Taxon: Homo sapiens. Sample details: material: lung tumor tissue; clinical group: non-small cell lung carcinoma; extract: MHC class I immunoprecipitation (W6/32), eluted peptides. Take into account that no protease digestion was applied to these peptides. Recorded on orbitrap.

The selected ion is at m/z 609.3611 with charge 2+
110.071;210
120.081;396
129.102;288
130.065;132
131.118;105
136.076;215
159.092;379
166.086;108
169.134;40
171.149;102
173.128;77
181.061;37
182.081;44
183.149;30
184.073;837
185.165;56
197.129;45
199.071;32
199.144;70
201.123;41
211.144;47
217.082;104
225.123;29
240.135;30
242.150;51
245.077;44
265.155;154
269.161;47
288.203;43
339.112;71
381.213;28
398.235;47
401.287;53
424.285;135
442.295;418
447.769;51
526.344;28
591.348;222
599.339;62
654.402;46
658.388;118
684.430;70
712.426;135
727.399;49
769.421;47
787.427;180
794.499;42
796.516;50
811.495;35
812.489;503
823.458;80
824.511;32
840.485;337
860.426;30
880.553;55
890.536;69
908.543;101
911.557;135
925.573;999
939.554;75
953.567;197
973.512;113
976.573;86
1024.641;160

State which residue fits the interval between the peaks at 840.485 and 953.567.
The peaks are 113.082 apart, matching leucine or isoleucine (L/I) with residue mass 113.084.

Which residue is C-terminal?
That is phenylalanine (F).

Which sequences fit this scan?
- LQKRQWIVF: near certain, 99%

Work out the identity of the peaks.
y1 at 166.09, y2 at 265.16, y7 at 976.57, b2 at 242.15, b4 at 526.34, b5 at 654.40, b6 at 840.49, b7 at 953.57, b2-NH3 at 225.12, b6-NH3 at 823.46, a6 at 812.49, a7 at 925.57, internal-KRQW at 599.34, Imm-F at 120.08, Imm-W at 159.09

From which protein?
Cytoplasmic dynein 1 heavy chain 1 (DYNC1H1, Q14204), residues 2295 to 2303.

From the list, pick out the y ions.
y1, y2 and y7.